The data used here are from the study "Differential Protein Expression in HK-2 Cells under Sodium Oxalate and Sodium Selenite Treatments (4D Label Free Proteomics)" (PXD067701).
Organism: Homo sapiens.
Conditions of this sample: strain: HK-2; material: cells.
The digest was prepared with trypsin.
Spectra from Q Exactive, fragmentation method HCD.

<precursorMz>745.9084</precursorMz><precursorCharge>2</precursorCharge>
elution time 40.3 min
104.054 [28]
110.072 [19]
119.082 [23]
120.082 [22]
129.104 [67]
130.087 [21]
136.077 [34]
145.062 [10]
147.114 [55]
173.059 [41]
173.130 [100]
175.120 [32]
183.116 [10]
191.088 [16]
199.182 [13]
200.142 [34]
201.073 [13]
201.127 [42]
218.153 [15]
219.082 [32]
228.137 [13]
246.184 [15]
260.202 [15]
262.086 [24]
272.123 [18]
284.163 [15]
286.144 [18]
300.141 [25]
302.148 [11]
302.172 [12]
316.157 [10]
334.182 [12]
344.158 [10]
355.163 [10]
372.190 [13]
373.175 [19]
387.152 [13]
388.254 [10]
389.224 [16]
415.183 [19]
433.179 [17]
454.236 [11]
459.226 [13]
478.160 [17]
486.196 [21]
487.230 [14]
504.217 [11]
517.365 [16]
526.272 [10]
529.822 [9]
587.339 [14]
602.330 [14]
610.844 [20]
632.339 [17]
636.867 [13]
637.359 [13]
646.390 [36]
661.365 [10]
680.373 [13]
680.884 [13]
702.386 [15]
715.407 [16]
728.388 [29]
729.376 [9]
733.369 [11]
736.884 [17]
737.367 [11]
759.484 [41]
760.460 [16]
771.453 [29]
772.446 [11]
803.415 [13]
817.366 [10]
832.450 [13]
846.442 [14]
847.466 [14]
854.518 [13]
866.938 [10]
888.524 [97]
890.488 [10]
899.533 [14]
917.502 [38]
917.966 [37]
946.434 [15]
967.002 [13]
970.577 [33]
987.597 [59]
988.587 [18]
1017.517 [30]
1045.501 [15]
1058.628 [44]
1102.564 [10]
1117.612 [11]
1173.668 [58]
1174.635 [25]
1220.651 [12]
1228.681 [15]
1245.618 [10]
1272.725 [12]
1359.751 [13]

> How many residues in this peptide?
A total of 13 residues.

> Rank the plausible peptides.
1. MSVDAVEIETLRK (confidence 0.99)

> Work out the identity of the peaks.
y7	888.524
y1-H2O	129.104
y8	987.597
y10	1173.668
y1	147.114
y9	1058.628
y6	759.484
y5	646.390
y8-NH3	970.577
b2	219.082
immonium M	104.054
b3-H2O	300.141
b5-H2O	486.196
y1-NH3	130.087
int(SVDA)	373.175
int(VDA)	286.144
b4	433.179
a2	191.088
y10 2+	587.339
y12 2+	680.373
y12	1359.751
y11 2+	636.867
b2-H2O	201.073
y11	1272.725
b5	504.217
y9 2+	529.822

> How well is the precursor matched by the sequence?
Computed m/z 745.8978, giving +14.2 ppm error.

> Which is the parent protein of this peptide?
General transcription factor II-I (GTF2I, P78347), residues 102 to 114.

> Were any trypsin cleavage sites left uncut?
Missed after R12; count 1.

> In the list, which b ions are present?
b2, b4 and b5.